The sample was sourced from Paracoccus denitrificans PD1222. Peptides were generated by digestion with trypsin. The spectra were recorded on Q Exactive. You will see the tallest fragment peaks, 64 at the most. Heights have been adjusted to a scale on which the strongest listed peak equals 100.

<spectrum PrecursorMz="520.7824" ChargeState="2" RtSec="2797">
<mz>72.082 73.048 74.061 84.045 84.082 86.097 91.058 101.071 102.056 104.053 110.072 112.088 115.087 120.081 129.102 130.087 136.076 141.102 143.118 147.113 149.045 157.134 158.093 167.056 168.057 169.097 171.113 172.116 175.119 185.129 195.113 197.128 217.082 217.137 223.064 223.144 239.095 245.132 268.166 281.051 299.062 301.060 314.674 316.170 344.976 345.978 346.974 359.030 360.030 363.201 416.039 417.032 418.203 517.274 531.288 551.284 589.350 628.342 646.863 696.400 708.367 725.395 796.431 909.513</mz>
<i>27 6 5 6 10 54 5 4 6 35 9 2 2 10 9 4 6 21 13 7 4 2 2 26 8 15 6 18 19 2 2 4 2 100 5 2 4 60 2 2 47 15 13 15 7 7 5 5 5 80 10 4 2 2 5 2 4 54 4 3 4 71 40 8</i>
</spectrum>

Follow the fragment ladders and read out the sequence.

From precursor m/z 520.7824 and charge 2+, the neutral mass comes to 1039.550 Da.

y series read C-terminus first; origin at water plus a proton (19.018):
y1 175.119: +156.101 = R
y3 418.203: +243.084 = possibly D + Q, or E + N, or G + W
y4 531.288: +113.085 = L/I
y5 628.342: +97.054 = P
y6 725.395: +97.053 = P
y7 796.431: +71.036 = A
y8 909.513: +113.082 = L/I
Remainder from the last y ion to MH+: 131.04 = M

b series, read from the N-terminus, starting from a proton (1.007):
b2 245.132: +244.125 = possibly F + P, or L/I + M
b3 316.170: +71.038 = A

So far the sequence reads MLAPPL{243.084}R, with masses in place of the unread parts. L stands for leucine or isoleucine, which have the same mass.

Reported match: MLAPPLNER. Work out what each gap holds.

NE accounts for the 243.084 gap (calc. 243.086).
The peptide's calculated mass is 1039.548 Da.

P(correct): 0.99
Peak labels: 84.045 immonium E-H2O, 86.097 immonium L/I, 102.056 immonium E, 104.053 immonium M, 112.088 immonium R-NH3, 141.102 int AP-CO, 157.134 int LA-CO, 158.093 y1-NH3, 169.097 int AP, 175.119 y1, 185.129 int LA, 195.113 int PP, 217.137 a2, 245.132 b2, 314.674 y5++, 316.170 b3, 363.201 y6++, 418.203 y3, 531.288 y4, 551.284 int PPLNE, 628.342 y5, 708.367 y6-NH3, 725.395 y6, 796.431 y7, 909.513 y8